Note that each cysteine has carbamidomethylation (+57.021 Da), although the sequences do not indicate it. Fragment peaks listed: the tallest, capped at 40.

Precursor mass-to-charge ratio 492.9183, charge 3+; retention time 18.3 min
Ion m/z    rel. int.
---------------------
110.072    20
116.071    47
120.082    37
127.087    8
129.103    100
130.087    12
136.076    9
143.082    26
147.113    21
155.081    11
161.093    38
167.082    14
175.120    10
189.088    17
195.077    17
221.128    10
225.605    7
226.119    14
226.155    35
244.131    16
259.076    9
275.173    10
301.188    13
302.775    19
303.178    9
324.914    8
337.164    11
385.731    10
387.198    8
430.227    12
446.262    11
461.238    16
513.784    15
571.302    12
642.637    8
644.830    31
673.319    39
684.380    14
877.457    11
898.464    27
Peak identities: 147.11 (y1+ +K), 275.17 (y2+ +Q), 461.24 (y4+ +GE), 673.32 (y6+ +PD), 337.16 (y6++), 898.46 (y8+ +PK), 513.78 (y9++ +K), 571.30 (y10++ +D), 644.83 (y11++ +F), 430.23 (y11+++), 189.09 (b2+ +ST), 129.10 (y1-H2O+), 130.09 (y1-NH3+), 161.09 (a2+), 120.08 (immonium F)
Putative IDs:
- STFDKPKPDGEQK	very high
Modified residues: none
Molecular formula: C64H101N17O23
Bonds covered: 8 of 12
Taxon: Rattus norvegicus

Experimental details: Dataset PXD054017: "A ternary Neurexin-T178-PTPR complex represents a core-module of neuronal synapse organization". Species in the dataset: Mus musculus and Rattus norvegicus. Cleavage enzyme: trypsin. Note that fragmentation was by HCD.